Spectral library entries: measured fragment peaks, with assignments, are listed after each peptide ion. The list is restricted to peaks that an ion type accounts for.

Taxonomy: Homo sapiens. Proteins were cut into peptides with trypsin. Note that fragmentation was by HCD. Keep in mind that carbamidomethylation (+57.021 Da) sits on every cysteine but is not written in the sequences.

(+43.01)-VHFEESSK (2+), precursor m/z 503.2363
120.081 = 13 imm. F, 129.102 = 63 y1-H2O, 130.086 = 38 y1-NH3, 147.113 = 52 y1, 216.135 = 16 y2-H2O, 234.145 = 35 y2
249.124 = 19 internal FE-CO, 257.141 = 19 internal HF-CO, 277.119 = 27 internal FE, 280.141 = 57 b2, 285.135 = 31 internal HF, 321.177 = 44 y3
396.167 = 11 internal HFE-H2O, 406.161 = 11 internal FEE, 414.178 = 14 internal HFE, 427.210 = 9 b3, 432.198 = 78 y7++, 450.220 = 21 y4
494.723 = 9 precursor-NH3++, 543.217 = 16 internal HFEE, 556.250 = 12 b4, 561.253 = 8 y5-H2O, 579.262 = 38 y5, 685.294 = 6 b5
708.320 = 12 y6-H2O, 726.331 = 100 y6, 863.390 = 16 y7
ID confidence: 0.99

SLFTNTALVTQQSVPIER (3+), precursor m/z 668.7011
101.072 = 17 imm. Q, 102.056 = 2 imm. E, 120.081 = 41 imm. F, 173.129 = 62 a2, 175.119 = 16 y1, 183.114 = 2 b2-H2O
183.150 = 3 internal PI-CO, 198.088 = 2 internal TN-H2O, 201.124 = 33 b2, 211.145 = 3 internal PI, 212.103 = 3 internal TQ-H2O, 216.098 = 10 internal TN
230.114 = 20 internal TQ, 249.124 = 2 internal FT, 257.125 = 7 internal QQ, 257.654 = 2 y4++, 287.135 = 2 y2-NH3, 304.161 = 3 y2
340.162 = 2 internal TQQ-H2O, 348.192 = 3 b3, 358.173 = 9 internal TQQ, 385.245 = 2 internal TALV, 400.219 = 3 y3-NH3, 497.273 = 4 y4-NH3
514.299 = 100 y4, 613.368 = 21 y5, 664.330 = 2 b6, 700.401 = 60 y6, 717.359 = 3 b7-H2O, 718.342 = 3 b7-NH3
735.369 = 6 b7, 810.448 = 3 y7-H2O, 811.433 = 10 y7-NH3, 828.459 = 39 y7, 830.443 = 7 b8-H2O, 848.454 = 4 b8
929.511 = 3 b9-H2O, 930.494 = 2 b9-NH3, 939.493 = 6 y8-NH3, 947.522 = 2 b9, 956.518 = 10 y8, 1057.566 = 21 y9
1156.632 = 4 y10
ID confidence: 0.99

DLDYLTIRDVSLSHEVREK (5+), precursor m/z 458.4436
102.055 = 7 imm. E, 110.072 = 17 imm. H, 129.102 = 10 y1-H2O, 130.087 = 6 y1-NH3, 136.076 = 30 imm. Y, 147.113 = 9 y1
187.108 = 2 internal VS, 187.144 = 4 internal LT-CO, 197.128 = 2 internal LT-H2O, 201.123 = 100 a2, 215.139 = 2 internal LT, 225.098 = 3 internal SH
229.118 = 15 b2, 251.103 = 65 internal DY-CO, 279.097 = 9 internal DY, 344.145 = 5 b3, 399.217 = 14 y6++, 432.258 = 2 y3
442.733 = 9 y7++, 485.595 = 3 y12+++, 486.269 = 3 internal TIRD, 499.273 = 5 y8++, 505.268 = 2 internal LDYL, 523.290 = 10 y13+++
531.327 = 9 y4, 542.791 = 5 y9++, 556.972 = 54 y14+++, 592.325 = 4 y10++, 594.667 = 62 y15+++, 642.357 = 2 y5-H2O
649.019 = 4 y16+++, 660.367 = 14 y5, 797.428 = 5 y6, 884.455 = 5 y7
ID confidence: 0.99

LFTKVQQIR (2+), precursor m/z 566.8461
120.081 = 47 imm. F, 158.093 = 3 y1-NH3, 175.119 = 17 y1, 212.139 = 10 internal TK-H2O, 221.130 = 2 internal FT-CO, 228.136 = 3 internal VQ
230.150 = 21 internal TK, 231.112 = 2 internal FT-H2O, 233.165 = 54 a2, 249.124 = 5 internal FT, 261.161 = 20 b2, 288.203 = 4 y2
362.208 = 4 b3, 386.249 = 18 y6++, 416.261 = 9 y3, 427.765 = 9 y7-H2O++, 436.770 = 22 y7++, 510.304 = 11 y8++
526.311 = 3 y4-H2O, 527.299 = 4 y4-NH3, 544.320 = 51 y4, 571.364 = 3 b5-H2O, 589.371 = 4 b5, 643.390 = 100 y5
771.485 = 30 y6, 872.532 = 61 y7, 1001.588 = 4 y8-H2O
ID confidence: 0.99